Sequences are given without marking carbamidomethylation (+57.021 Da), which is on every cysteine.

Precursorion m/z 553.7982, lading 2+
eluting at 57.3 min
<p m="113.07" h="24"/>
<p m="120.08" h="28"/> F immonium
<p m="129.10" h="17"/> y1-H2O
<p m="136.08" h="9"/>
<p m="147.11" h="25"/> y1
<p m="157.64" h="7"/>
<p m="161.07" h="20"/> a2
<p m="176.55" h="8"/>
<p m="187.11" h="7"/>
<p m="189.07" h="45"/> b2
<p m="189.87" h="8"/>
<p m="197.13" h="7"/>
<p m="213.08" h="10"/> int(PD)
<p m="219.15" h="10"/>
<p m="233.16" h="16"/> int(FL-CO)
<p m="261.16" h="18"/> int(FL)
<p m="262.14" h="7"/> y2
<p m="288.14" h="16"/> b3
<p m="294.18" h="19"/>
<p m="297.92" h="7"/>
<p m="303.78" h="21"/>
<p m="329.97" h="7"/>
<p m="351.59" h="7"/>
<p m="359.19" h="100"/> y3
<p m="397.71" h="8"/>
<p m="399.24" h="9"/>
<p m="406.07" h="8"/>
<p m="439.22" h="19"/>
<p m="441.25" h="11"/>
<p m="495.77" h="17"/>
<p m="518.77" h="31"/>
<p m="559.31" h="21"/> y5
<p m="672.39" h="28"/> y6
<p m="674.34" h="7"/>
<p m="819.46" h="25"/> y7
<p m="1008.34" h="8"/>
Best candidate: GMVFLSIPDK
Assignment confidence: 99%
Modifications: none; Chemical formula: C51H83N11O14S; Precursor mass error: -2.1 ppm; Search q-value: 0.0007; From protein: 4-hydroxyphenylpyruvate dioxygenase (LOC116288807, A0A6P8H8F0); Residues: 960-969; Order not shown by the fragments: G1-M2, S6-I7

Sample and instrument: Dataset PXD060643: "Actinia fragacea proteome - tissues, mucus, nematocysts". Derived from Actinia fragacea. Proteins were proteolysed with trypsin. These are HCD spectra acquired on Q Exactive HF.